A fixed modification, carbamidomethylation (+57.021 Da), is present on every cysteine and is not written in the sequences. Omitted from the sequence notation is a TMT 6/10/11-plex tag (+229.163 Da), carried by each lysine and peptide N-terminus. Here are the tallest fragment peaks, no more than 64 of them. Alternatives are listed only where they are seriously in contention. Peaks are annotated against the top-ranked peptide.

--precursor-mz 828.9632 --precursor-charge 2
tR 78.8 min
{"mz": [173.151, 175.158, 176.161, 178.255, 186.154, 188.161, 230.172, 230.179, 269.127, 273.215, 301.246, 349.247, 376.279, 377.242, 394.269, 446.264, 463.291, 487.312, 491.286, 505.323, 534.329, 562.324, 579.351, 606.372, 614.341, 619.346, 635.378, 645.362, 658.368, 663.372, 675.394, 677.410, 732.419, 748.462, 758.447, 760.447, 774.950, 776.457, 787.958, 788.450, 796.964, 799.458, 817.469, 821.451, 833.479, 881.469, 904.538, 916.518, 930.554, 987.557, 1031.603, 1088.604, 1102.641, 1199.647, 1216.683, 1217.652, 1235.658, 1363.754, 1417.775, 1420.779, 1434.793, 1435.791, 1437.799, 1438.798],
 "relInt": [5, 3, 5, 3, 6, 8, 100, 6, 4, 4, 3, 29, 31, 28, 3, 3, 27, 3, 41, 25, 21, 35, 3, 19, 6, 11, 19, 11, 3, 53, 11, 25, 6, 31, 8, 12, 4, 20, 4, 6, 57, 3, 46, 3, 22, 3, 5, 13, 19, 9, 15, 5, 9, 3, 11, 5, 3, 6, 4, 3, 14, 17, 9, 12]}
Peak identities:
  230.172 whole tag
  349.247 a1
  376.279 y1
  377.242 b1
  463.291 a2
  487.312 y2-18
  491.286 b2
  505.323 y2
  534.329 a3
  562.324 b3
  606.372 y3
  635.378 a4
  645.362 b4-18
  663.372 b4
  677.410 y4
  748.462 a5
  758.447 b5-18
  760.447 y5-64
  776.457 b5
  796.964 precursor-64^2
  817.469 y6-64
  833.479 b6
  881.469 y6
  916.518 b7-64
  930.554 y7-64
  987.557 b8-64
  1031.603 y8-64
  1088.604 b9-64
  1102.641 y9-64
  1216.683 y10-64
  1217.652 b10-64
Peptide call: FNATIGM[+15.9949]ATEK (0.99)
Modified residues: oxidation on M7; Molecular formula: C67[13C]8H123N15[15N]2O22S; Mass error: +9.7 ppm; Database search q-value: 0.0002; Measured neutral mass: 1655.912 Da; Residues the ladder does not order: none

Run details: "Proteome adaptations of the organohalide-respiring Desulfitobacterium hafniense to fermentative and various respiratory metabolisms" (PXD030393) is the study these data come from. Derived from Desulfitobacterium hafniense DCB-2. The sample: strain: DCB-2; material: cells; extract: OFF-Gel peptide fraction; fraction: 07. The proteins were cleaved with trypsin. Which instrument and fragmentation? Orbitrap Fusion Lumos and HCD.